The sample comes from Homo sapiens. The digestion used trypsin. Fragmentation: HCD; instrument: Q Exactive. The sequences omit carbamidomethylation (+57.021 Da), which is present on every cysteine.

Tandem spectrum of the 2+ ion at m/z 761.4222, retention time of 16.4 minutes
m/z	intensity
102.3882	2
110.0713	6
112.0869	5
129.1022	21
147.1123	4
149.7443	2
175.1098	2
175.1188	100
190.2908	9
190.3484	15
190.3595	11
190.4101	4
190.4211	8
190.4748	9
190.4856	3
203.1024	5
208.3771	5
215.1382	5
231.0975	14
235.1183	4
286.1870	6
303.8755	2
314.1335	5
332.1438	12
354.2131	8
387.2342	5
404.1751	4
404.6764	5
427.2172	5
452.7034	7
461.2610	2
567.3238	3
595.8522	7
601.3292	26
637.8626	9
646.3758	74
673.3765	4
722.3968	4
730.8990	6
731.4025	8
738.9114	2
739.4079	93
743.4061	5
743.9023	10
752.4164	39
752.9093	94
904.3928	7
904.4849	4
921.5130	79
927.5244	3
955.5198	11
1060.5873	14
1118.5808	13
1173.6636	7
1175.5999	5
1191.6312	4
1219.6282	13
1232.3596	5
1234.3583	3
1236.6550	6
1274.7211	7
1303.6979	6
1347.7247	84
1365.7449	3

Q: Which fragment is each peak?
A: {"175.1188": "y1+ +R", "567.3238": "y4+ +YTK", "921.5130": "y8+", "461.2610": "y8++", "595.8522": "y10++ +IR", "646.3758": "y11++ +T", "231.0975": "b2+ +TE", "332.1438": "b3+ +T", "601.3292": "b5+ +IR", "955.5198": "b9+", "1118.5808": "b10+ +Y", "1219.6282": "b11+ +T", "1347.7247": "b12+ +K", "286.1870": "y2-NH3+", "387.2342": "y3-NH3+", "904.4849": "y8-NH3+", "1060.5873": "y9-NH3+", "1173.6636": "y10-NH3+", "1274.7211": "y11-NH3+", "637.8626": "y11-NH3++", "314.1335": "b3-H2O+", "427.2172": "b4-H2O+", "203.1024": "a2+", "927.5244": "a9+", "1191.6312": "a11+", "752.4164": "prec-H2O++", "752.9093": "prec-NH3++", "215.1382": "internal-TI", "112.0869": "immonium R-NH3"}

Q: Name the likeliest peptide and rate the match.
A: TETIRPASVYTKR
ID confidence: confident, 99%
Competing matches: none in contention

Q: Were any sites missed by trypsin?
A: n = 1; after K12.

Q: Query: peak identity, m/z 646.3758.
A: m/z: 646.3758 | Ion: y11++ | Description: the last 11 residues (TIRPASVYTKR), charge 2+